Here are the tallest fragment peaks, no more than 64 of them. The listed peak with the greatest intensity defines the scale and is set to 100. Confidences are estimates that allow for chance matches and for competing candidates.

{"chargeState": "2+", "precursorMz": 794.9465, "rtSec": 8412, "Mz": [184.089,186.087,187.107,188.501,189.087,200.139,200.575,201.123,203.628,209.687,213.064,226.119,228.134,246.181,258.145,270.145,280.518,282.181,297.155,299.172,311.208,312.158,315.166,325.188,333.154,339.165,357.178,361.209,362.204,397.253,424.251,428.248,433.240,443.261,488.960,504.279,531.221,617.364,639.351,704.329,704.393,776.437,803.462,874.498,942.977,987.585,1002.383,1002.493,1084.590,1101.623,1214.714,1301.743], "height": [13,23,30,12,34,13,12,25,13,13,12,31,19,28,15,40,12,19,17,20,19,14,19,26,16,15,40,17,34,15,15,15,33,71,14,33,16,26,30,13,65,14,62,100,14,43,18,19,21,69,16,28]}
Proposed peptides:
  STVSLNLAVSLAASGAK (0.99)
PTMs: none; Elemental formula: C68H121N19O24; Error: -3.0 ppm; Backbone bonds with an ion: 12 of 16; Source protein: Iron-sulfur cluster carrier protein (CT1785, Q8KBK2); Protein positions: 136-152; Protein's organism: Chlorobaculum tepidum; Measured neutral mass: 1587.878 Da; Order taken from the database: S1-T2, S14-K17
Annotated peaks:
  187.107 VS internal
  189.087 b2
  200.139 y2-H2O
  201.123 y2-NH3
  228.134 LN internal
  258.145 y3-NH3
  270.145 b3-H2O
  297.155 SLN-H2O internal
  299.172 NLA internal
  315.166 SLN internal
  357.178 b4-H2O
  362.204 y4
  428.248 SLNL internal
  433.240 y5
  504.279 y6
  617.364 y7
  704.393 y8
  803.462 y9
  874.498 y10
  987.585 y11
  1084.590 y12-NH3
  1101.623 y12
  1214.714 y13
  1301.743 y14

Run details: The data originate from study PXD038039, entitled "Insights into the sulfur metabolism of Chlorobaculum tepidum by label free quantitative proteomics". Origin (species): Chlorobaculum tepidum TLS. Recorded for this sample: material: whole cell lysate; time: 40 hours post incubation. Digestion was done with trypsin. How were the ions fragmented? By HCD.